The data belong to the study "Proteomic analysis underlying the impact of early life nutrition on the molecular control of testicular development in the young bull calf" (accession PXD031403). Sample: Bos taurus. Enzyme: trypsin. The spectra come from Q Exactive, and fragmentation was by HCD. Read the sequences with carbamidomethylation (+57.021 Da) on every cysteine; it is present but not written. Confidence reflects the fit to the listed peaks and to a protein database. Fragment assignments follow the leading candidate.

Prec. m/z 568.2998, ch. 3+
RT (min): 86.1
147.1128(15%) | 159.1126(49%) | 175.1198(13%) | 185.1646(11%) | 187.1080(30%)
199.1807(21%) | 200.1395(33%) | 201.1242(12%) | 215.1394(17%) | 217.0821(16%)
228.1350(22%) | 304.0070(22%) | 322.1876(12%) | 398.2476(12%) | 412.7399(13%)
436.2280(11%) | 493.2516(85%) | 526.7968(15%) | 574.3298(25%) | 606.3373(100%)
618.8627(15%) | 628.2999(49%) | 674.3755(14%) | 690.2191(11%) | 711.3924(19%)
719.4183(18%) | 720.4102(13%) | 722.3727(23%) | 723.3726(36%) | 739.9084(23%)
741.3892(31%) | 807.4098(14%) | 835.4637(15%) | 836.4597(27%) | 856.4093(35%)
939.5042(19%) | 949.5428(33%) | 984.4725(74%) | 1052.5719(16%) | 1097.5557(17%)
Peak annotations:
- 175.12: y1+
- 436.23: y3+
- 493.25: y4+
- 606.34: y5+
- 719.42: y6+
- 398.25: b3+
- 628.30: b5+
- 741.39: b6+
- 856.41: b7+
- 984.47: b8+
- 1097.56: b9+
- 723.37: b6-H2O+
Possible sequences:
#1 RIQDDIDQIIGFNR (prob. 99%)
Elemental formula: C73H119N23O24
Matched intensity: 46%
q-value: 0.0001
Stretches of unproven order: R1-Q3, F12-N13